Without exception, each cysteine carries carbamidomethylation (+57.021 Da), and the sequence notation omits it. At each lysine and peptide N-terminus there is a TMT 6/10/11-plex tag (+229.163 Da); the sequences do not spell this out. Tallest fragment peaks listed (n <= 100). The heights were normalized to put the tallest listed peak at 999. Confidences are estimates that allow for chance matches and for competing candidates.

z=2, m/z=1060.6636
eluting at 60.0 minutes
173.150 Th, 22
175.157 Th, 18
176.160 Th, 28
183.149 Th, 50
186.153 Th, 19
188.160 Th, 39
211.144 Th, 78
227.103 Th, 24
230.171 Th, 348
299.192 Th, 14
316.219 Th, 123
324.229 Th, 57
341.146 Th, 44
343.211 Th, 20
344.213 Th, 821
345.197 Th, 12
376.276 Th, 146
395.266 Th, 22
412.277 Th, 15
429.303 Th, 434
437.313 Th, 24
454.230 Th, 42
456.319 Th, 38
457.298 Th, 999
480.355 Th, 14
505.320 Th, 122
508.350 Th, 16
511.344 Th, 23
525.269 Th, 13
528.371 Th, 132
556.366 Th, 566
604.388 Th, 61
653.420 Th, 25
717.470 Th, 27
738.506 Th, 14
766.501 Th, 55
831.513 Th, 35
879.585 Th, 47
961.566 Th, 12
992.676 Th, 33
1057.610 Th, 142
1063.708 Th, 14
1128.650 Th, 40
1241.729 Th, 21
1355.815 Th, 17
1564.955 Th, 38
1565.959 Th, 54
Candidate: NLVPLLLAPENLVEK, probability 99%
Monoisotopic mass: 2119.3022 Da
Mass error: +4.9 ppm
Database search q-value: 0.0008
Protein match: Atlastin-2 (Atl2, Q6PA06)
Matched peaks:
| m/z | ion |
|---|---|
| 376.276 | y1 +K |
| 505.320 | y2 +E |
| 604.388 | y3 +V |
| 717.470 | y4 +L |
| 831.513 | y5 +N |
| 1057.610 | y7 +PE |
| 1128.650 | y8 +A |
| 1241.729 | y9 +L |
| 1564.955 | y12 +PLL |
| 344.213 | b1 +N |
| 457.298 | b2 +L |
| 556.366 | b3 +V |
| 653.420 | b4 +P |
| 766.501 | b5 +L |
| 879.585 | b6 +L |
| 992.676 | b7 +L |
| 1063.708 | b8 +A |
| 316.219 | a1 |
| 429.303 | a2 |
| 528.371 | a3 |
| 738.506 | a5 |
| 183.149 | internal-PL-CO |
| 211.144 | internal-PL |
| 227.103 | internal-PE |
| 324.229 | internal-PLL |
| 341.146 | internal-PEN |
| 395.266 | internal-LLAP |
| 437.313 | internal-PLLL |
| 454.230 | internal-PENL |
| 508.350 | internal-PLLLA |
| 230.171 | tag ion |
| 1565.959 | y12 13C |

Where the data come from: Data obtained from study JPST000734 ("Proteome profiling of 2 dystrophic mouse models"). The sample comes from Mus musculus. Sample details: strain: C57BL/6 background; material: tibialis anterior muscle; health: mixed: healthy and Duchenne muscular dystrophy models; time: 80 weeks of age; multiplexed genotypes: wild type, mdx, mdx52 (3 mice each); fraction: IEF fraction 59. Enzyme used for proteolysis: trypsin. MS instrument: Q Exactive | fragmentation: HCD.